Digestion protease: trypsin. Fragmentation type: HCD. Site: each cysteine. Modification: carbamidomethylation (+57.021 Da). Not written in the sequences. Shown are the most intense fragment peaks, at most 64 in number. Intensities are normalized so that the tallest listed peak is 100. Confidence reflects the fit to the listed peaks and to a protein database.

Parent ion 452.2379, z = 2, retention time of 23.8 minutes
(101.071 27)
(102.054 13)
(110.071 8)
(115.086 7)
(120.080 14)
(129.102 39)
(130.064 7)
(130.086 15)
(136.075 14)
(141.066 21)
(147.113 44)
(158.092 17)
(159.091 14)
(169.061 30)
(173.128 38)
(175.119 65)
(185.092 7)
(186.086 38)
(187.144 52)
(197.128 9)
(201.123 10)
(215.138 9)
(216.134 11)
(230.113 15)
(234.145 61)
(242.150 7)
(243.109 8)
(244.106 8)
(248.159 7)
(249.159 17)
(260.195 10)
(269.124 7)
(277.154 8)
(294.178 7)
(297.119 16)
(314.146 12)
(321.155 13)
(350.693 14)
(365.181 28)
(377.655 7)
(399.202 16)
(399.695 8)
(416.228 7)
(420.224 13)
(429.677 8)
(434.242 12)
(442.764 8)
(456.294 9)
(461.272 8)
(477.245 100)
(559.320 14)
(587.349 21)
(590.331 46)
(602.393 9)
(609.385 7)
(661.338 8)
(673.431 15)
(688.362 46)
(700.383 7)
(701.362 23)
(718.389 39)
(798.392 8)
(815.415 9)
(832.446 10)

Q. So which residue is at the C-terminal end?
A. K = lysine.

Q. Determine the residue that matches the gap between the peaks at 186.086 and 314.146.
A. They sit 128.060 apart, and that matches glutamine (Q) (residue mass 128.059).

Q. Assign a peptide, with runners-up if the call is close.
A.
1. ANQLGWSK (0.99)

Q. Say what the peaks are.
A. 477.245 = y4, 234.145 = y2, 590.331 = y5, 147.113 = y1, 129.102 = y1-H2O, 718.389 = y6, 186.086 = b2, 169.061 = b2-NH3, 101.071 = immonium Q, 701.362 = y6-NH3, 158.092 = a2, 297.119 = b3-NH3, 130.086 = y1-NH3, 159.091 = immonium W, 350.693 = y6-H2O^2, 420.224 = y3, 314.146 = b3, 216.134 = y2-H2O, 243.109 = internal NQ, 244.106 = internal GW, 700.383 = y6-H2O, 242.150 = internal QL

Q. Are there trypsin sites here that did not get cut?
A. Missed cleavages: none.